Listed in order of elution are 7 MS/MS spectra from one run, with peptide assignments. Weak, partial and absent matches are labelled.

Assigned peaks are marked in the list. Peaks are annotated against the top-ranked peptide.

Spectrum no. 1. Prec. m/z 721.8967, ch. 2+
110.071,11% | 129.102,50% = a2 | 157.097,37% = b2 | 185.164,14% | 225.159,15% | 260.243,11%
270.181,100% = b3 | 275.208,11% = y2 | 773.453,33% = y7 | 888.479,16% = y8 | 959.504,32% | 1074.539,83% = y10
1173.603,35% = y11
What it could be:
* GVLVDADSPQSVKK - high, 99%
Error: +0.8 ppm

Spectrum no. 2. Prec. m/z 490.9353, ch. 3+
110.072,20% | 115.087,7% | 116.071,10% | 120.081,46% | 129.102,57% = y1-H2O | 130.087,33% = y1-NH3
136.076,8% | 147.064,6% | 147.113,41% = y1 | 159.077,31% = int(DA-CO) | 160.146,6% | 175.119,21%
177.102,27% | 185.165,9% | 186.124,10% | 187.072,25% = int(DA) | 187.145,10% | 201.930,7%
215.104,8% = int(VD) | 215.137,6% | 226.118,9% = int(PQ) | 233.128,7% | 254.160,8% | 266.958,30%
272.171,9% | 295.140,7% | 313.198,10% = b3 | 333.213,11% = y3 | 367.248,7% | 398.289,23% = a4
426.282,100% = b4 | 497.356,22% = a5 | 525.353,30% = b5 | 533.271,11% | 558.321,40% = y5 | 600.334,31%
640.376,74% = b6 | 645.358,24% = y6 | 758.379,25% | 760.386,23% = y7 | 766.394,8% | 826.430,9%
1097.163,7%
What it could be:
* RGVLVDADSPQSVK - high, 99%
Error: +0.2 ppm

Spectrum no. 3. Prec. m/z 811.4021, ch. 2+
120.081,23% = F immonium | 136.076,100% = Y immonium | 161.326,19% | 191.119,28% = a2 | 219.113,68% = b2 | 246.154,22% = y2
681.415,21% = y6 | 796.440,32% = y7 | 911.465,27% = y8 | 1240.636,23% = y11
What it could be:
* AFYSELDDAHKVAR - medium, 80%
* AFYSELDDVHKAAR - very low, 10%
More than one peptide fits the precursor and some of the fragments.

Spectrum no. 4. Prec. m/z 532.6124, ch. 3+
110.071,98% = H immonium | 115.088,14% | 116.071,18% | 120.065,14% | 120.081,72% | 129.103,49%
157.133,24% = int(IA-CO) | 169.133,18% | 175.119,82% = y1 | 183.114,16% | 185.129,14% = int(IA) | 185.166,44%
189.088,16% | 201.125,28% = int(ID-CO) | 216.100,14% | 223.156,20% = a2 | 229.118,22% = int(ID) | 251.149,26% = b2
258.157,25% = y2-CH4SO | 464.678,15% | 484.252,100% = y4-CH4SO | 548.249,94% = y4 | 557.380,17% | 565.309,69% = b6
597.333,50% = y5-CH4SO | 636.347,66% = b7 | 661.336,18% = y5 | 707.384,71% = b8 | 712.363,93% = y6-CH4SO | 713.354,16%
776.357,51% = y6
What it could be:
* HIAATAAAIDLPEM(ox)R - high, 99%
Error: +1.0 ppm

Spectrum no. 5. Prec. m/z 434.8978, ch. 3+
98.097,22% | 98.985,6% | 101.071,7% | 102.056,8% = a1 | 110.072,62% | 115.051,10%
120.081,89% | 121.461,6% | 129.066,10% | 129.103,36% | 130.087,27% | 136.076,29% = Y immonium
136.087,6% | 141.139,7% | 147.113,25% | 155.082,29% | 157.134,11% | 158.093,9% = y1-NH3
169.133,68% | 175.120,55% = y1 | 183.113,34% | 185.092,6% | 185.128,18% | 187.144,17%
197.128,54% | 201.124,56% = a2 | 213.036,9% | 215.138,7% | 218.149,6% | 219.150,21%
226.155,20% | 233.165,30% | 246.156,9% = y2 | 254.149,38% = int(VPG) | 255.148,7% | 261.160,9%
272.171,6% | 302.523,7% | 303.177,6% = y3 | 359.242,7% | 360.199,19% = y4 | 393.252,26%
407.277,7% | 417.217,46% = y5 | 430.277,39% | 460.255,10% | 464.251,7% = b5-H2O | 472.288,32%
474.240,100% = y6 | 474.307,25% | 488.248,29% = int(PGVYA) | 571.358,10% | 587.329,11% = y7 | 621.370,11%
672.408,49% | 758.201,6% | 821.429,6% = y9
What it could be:
* EVPGVYALGGGGAR - high, 99%
Error: -0.9 ppm

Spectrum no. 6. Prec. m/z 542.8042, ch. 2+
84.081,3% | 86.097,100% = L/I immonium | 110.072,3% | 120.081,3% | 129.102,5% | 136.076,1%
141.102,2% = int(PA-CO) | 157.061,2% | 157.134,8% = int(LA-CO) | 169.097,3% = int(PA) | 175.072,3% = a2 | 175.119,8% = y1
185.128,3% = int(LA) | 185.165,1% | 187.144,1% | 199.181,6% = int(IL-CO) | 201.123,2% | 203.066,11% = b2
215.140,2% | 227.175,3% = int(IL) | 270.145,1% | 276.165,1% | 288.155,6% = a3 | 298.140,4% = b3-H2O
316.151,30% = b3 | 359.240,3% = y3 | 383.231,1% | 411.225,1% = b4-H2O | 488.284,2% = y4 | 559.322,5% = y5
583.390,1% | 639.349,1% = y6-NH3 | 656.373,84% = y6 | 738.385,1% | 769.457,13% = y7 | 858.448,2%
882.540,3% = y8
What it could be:
* SDILPAELAR - high, 99%
Error: +1.3 ppm

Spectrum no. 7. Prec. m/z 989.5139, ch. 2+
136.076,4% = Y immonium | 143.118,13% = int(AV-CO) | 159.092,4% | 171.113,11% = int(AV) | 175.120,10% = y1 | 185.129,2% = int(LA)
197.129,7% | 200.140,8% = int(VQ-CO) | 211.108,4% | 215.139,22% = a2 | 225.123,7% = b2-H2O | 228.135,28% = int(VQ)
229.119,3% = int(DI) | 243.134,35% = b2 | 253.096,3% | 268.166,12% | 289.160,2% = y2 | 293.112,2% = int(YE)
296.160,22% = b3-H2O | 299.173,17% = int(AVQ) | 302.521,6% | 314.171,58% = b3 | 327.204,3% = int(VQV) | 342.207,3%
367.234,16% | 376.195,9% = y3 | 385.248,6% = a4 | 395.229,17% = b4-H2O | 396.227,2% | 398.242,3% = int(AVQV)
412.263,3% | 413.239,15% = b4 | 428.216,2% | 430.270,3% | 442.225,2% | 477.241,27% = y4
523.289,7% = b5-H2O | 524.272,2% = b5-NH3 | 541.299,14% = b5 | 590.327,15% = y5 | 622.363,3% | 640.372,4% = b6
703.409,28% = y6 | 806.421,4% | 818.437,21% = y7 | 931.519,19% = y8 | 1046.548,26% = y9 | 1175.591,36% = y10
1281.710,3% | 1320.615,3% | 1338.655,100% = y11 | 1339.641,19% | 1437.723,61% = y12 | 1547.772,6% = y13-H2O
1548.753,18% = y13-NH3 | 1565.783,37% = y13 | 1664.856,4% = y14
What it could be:
* ELAVQVYEDIDLLTSNR - high, 99%
Error: +3.9 ppm

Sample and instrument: The sample was taken from Microbacterium sp. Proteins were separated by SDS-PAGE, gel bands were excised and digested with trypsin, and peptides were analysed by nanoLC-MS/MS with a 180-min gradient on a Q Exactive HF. Experimental condition: strain: HG3. Proteins were digested with trypsin. The spectra were recorded on Q Exactive HF.